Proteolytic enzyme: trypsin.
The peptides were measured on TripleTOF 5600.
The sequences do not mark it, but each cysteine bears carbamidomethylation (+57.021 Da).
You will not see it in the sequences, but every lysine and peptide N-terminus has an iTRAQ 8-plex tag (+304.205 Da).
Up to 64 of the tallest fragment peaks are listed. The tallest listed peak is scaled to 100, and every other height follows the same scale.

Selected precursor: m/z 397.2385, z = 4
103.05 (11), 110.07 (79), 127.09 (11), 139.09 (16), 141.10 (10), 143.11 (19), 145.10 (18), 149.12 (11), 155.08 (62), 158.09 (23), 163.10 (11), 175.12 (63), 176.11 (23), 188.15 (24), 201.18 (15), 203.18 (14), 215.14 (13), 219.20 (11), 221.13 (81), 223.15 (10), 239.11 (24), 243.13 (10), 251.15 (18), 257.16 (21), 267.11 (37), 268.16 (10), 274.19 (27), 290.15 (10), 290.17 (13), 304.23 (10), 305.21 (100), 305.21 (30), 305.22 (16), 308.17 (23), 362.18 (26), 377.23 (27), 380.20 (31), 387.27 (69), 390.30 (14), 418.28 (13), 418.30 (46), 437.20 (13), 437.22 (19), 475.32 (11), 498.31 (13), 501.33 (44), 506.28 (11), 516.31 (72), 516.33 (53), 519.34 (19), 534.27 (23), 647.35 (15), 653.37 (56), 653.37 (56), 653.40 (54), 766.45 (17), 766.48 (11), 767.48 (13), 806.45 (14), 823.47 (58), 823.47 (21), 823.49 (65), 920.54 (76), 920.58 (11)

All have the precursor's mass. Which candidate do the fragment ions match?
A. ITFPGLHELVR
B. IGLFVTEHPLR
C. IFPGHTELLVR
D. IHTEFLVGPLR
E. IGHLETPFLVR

A
Counting the matched b and y ions gives 10 for A, 3 for B, 4 for C, 2 for D and 5 for E.

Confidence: 0.99
What each peak is:
110.07: immonium H
158.09: y1-NH3
175.12: y1
257.16: y2-NH3
268.16: int PGL
274.19: y2
305.21: intact tag
387.27: y3
390.30: a1
418.30: b1
498.31: y4-H2O
501.33: b2-H2O
516.31: y4
519.34: b2
534.27: int PGLHE
647.35: int PGLHEL
653.37: y5
766.45: y6
806.45: y7-NH3
823.47: y7
920.54: y8